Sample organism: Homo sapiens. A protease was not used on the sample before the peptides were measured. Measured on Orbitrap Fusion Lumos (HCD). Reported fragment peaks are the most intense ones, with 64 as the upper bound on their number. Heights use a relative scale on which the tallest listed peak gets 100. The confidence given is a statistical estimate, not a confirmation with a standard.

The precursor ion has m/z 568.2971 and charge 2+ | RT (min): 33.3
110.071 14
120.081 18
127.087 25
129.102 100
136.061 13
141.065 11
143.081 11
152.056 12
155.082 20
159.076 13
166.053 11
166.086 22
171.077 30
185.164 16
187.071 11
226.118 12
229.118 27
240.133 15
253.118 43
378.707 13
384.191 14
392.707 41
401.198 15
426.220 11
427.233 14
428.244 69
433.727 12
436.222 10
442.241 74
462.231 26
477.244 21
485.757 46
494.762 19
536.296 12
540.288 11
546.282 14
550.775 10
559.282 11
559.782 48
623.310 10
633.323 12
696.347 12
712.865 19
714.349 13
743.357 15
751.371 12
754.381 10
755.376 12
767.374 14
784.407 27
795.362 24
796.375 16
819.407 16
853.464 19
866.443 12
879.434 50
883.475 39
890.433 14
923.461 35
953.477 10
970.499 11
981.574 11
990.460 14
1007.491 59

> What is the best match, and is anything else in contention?
KQQRNEVSF
Est. probability: 0.99
Runners-up: n/a

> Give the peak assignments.
166.086 y1, 253.118 y2, 751.371 y6, 879.434 y7, 1007.491 y8, 784.407 b6, 392.707 b6^2, 883.475 b7, 442.241 b7^2, 970.499 b8, 485.757 b8^2, 990.460 y8-NH3, 240.133 b2-NH3, 767.374 b6-NH3, 384.191 b6-NH3^2, 866.443 b7-NH3, 433.727 b7-NH3^2, 953.477 b8-NH3, 477.244 b8-NH3^2, 559.782 parent-NH3^2, 229.118 int. EV, 120.081 F immonium

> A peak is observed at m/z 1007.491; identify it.
Peak at m/z 1007.491, assigned y8: the last 8 residues (QQRNEVSF), charge 1+.

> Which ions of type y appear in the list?
y1, y2, y6, y7 and y8.